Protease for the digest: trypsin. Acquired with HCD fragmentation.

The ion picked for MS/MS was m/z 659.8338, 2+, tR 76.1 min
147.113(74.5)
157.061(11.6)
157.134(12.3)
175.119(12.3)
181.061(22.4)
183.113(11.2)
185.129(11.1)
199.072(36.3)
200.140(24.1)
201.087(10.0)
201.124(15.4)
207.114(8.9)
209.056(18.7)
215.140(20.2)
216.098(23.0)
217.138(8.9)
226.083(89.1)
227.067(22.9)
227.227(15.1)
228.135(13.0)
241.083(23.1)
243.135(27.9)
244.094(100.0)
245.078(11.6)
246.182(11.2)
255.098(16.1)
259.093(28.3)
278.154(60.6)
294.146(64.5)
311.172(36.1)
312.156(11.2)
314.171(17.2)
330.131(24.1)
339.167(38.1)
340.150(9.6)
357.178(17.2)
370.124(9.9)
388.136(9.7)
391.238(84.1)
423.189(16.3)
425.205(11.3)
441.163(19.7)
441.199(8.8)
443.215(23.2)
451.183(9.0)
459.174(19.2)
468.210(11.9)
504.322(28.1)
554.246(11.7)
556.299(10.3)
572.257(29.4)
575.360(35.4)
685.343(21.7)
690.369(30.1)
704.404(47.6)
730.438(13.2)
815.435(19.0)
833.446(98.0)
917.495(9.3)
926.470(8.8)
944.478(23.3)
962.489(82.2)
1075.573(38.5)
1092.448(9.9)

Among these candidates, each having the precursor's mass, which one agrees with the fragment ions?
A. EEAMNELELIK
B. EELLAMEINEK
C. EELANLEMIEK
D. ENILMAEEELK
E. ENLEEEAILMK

Pick E, ENLEEEAILMK. Matched b and y fragment ions: 3 for A, 3 for B, 3 for C, 6 for D and 11 for E.

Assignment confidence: 99%
Assignments: 147.11 is y1+; 157.13 is internal-AI-CO; 185.13 is internal-AI; 200.14 is internal-NL-CO; 201.09 is internal-EA; 215.14 is internal-LE-CO; 216.10 is a2+; 226.08 is b2-H2O+; 227.07 is b2-NH3+; 228.14 is internal-NL; 241.08 is internal-EE-H2O; 243.14 is internal-LE; 244.09 is b2+; 259.09 is internal-EE; 278.15 is y2+; 314.17 is internal-EAI; 330.13 is internal-EEA; 339.17 is b3-H2O+; 340.15 is b3-NH3+; 357.18 is b3+; 370.12 is internal-EEE-H2O; 388.14 is internal-EEE; 391.24 is y3+; 443.22 is internal-EEAI; 459.17 is internal-EEEA; 468.21 is b4-H2O+; 504.32 is y4+; 575.36 is y5+; 704.40 is y6+; 815.44 is y7-H2O+; 833.45 is y7+; 944.48 is y8-H2O+; 962.49 is y8+; 1075.57 is y9+